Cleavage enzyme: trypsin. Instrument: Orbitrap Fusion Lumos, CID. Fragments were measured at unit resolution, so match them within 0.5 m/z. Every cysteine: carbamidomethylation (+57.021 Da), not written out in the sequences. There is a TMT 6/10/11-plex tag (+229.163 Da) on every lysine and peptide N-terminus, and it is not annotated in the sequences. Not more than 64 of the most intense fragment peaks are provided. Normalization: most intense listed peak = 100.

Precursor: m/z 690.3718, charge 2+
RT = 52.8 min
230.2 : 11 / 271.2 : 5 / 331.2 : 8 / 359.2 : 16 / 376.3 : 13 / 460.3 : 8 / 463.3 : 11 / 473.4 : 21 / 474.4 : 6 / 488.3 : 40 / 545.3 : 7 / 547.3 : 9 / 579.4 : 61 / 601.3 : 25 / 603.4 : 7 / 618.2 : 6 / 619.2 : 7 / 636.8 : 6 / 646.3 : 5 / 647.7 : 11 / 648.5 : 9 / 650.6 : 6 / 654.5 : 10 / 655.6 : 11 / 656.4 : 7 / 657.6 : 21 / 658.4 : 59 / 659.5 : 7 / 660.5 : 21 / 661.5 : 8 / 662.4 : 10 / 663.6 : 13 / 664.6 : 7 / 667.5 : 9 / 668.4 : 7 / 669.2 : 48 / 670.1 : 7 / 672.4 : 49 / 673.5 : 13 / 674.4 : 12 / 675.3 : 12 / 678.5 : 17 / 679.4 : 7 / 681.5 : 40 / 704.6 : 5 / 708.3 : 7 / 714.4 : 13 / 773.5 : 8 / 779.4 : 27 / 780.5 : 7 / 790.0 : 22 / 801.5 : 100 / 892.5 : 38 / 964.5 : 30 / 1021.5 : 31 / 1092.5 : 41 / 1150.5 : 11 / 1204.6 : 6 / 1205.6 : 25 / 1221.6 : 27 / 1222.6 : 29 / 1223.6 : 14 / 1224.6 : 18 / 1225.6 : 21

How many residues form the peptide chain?
It has 9 residues.

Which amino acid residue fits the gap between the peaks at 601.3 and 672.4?
The residue mass of alanine (A) is 71.0, which matches the gap of 71.1.

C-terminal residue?
That is arginine (R).

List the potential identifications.
EEIAEYQLR
Probability correct: 0.99

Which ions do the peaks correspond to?
271.2 y2-NH3, 331.2 a1, 359.2 b1, 460.3 a2, 488.3 b2, 579.4 y4, 601.3 b3, 672.4 b4, 673.5 b4 isotope, 681.5 p-H2O++, 708.3 y5, 773.5 a5, 779.4 y6, 780.5 y6 isotope, 801.5 b5, 892.5 y7, 964.5 b6, 1021.5 y8, 1092.5 b7, 1205.6 b8

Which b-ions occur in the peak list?
b1, b2, b3, b4, b5, b6, b7 and b8.

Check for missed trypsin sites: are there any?
The peptide contains none.

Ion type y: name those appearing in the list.
y4, y5, y6, y7 and y8.